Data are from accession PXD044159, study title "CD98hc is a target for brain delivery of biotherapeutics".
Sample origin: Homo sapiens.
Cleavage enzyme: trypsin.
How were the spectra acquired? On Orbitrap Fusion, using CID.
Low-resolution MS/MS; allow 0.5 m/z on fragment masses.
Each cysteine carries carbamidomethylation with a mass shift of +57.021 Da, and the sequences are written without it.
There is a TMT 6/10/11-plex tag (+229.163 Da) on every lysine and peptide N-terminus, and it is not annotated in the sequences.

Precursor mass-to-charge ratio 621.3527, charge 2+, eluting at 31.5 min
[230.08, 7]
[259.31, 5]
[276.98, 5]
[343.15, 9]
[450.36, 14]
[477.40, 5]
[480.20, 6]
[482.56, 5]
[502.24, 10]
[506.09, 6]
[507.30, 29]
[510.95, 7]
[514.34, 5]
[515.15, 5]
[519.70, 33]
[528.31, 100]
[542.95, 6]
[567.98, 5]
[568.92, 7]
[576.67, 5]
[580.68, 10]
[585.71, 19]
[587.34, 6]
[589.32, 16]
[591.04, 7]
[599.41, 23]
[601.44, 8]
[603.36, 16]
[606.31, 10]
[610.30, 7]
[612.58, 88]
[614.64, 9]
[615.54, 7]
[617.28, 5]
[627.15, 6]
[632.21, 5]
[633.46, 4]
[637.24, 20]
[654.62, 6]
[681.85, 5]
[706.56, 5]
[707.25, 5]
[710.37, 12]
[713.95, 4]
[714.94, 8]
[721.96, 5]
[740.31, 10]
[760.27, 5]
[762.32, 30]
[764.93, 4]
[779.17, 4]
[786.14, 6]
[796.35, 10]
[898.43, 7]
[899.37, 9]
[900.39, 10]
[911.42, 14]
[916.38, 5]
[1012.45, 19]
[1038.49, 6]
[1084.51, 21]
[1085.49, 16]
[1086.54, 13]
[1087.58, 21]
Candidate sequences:
#1 TGNLFHRPA | 0.99
Precursor error: +2.3 ppm | Explained intensity: 40% | Bonds covered: 6 of 8 | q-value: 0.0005 | Protein: Proline dehydrogenase 1, mitochondrial (PRODH, O43272) | Residues: 592-600 | Precursor neutral mass: 1240.691 Da | Residues the ladder does not order: G2-N3, P8-A9
Ion assignments:
- 343.15: y(3)
- 450.36: b(6)^2+
- 480.20: y(4)
- 502.24: b(3)
- 528.31: b(7)^2+
- 587.34: a(4)
- 610.30: y(5)-NH3
- 612.58: parent-H2O^2+
- 627.15: y(5)
- 740.31: y(6)
- 762.32: b(5)
- 899.37: b(6)
- 911.42: y(8)
- 1038.49: b(7)-NH3